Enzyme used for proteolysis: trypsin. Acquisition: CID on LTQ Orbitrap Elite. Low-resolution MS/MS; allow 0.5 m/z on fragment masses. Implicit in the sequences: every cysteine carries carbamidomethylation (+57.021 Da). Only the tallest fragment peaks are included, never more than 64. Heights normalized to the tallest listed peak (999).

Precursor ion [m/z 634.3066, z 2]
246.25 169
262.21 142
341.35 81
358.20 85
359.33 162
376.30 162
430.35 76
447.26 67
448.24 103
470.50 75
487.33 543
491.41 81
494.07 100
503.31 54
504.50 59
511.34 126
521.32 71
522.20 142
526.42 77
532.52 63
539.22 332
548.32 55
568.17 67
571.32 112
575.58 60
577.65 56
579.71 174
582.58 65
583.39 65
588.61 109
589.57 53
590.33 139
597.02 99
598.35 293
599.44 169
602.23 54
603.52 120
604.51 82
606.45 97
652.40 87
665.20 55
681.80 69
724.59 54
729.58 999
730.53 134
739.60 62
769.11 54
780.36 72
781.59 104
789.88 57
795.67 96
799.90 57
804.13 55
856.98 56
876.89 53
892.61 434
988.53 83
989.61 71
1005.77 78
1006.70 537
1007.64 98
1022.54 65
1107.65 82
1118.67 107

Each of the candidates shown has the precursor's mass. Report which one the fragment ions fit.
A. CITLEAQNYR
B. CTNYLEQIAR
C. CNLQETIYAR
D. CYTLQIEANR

The peptide is CTNYLEQIAR (B).

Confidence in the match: 99%
Interpreted peaks:
246.25,y2
359.33,y3
487.33,y4
729.58,y6
892.61,y7
1006.70,y8
1107.65,y9
262.21,b2
376.30,b3
539.22,b4
652.40,b5
1022.54,b8
341.35,y3-H2O
358.20,b3-H2O
521.32,b4-H2O
522.20,b4-NH3
511.34,a4
730.53,y6+i
1007.64,y8+i